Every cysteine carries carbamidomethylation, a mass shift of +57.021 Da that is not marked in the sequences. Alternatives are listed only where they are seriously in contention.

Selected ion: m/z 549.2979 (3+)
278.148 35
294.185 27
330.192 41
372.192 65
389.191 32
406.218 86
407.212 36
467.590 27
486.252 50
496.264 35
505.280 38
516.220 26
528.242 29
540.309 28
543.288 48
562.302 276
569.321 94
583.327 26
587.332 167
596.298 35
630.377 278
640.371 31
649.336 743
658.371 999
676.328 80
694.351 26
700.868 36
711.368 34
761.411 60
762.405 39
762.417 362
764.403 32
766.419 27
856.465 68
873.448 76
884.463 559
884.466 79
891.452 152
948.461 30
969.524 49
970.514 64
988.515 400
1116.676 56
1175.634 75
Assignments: 505.280 = y4+, 562.302 = y5+, 649.336 = y6+, 762.417 = y7+, 988.515 = y9+, 587.332 = b5+, 658.371 = b6+, 884.466 = b8+, 873.448 = y8-H2O+, 486.252 = y9-NH3++, 569.321 = b5-H2O+, 630.377 = a6+
Call: MRIVSAPELSGVQMK
Chance of being right: 99%
Close rivals: -
Monoisotopic mass: 1644.8691 Da; Backbone bonds with an ion: 6 of 14; Protein: Capsid and scaffold protein (A0A6M4B771); Position in protein: 294-308; Precursor neutral mass: 1644.872 Da; Stretches of unproven order: M1-S5, P7-E8, V12-K15

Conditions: The proteins had been digested by trypsin. Data acquired on timsTOF HT.